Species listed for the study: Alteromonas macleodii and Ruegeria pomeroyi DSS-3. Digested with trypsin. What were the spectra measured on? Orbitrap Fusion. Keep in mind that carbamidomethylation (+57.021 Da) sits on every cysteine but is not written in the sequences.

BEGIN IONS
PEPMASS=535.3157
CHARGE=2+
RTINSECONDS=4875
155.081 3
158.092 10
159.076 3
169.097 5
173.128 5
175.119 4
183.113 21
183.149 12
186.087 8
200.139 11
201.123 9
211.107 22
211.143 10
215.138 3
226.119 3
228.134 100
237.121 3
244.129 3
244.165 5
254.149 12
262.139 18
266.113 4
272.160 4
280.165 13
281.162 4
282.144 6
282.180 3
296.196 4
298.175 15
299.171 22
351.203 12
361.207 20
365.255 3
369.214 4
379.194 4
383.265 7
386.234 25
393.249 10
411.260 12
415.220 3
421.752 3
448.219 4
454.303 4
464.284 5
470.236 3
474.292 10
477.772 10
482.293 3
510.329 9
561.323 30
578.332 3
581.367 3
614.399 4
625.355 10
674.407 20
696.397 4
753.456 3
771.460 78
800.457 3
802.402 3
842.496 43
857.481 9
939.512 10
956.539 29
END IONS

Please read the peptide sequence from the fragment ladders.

The precursor's neutral mass is 1068.617 Da, given m/z 535.3157 and charge 2+.

Reading the y ions from the C-terminus, with water plus a proton (19.018) as the start:
y2 262.139: +243.121 = a mass that would fit D + K, or R + S
y3 361.207: +99.068 = V
y4 474.292: +113.085 = L/I
y5 561.323: +87.031 = S
y6 674.407: +113.084 = L/I
y7 771.460: +97.053 = P
y8 842.496: +71.036 = A
y9 956.539: +114.043 = N
Last y -> MH+ (whole peptide): 113.09 = L/I

We read the b series from the N-terminus, starting from a proton (1.007):
b2 228.134: +227.127 = a mass that would fit A + R, or L/I + N, or Q + V
b3 299.171: +71.037 = A

Reading, N- to C-terminus: LNAPLSLV<243.121> (unresolved stretches are given as masses). Any L could be I.

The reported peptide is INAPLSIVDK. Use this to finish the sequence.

243.121 = DK (calculated 243.122)
Its calculated mass is 1068.618 Da, and the precursor gives 1068.617.

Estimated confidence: almost certain
Peak annotations:
int NA-CO 158.09
int AP 169.10
int LS-CO 173.13
int LS-H2O 183.11
int PL-CO 183.15
int NA 186.09
a2 200.14
int LS 201.12
b2-NH3 211.11
int PL 211.14
b2 228.13
y2-H2O 244.13
y2 262.14
y5-H2O++ 272.16
int PLS-H2O 280.17
y5++ 281.16
b3-NH3 282.14
int APL 282.18
int PLS 298.18
b3 299.17
y3 361.21
int APLS 369.21
b4-NH3 379.19
y7++ 386.23
int PLSI 411.26
int SIVD 415.22
y8++ 421.75
y4 474.29
int PLSIV 510.33
y5 561.32
b6-H2O 578.33
int PLSIVD 625.36
y6 674.41
y7-H2O 753.46
y7 771.46
y8 842.50
y9-NH3 939.51
y9 956.54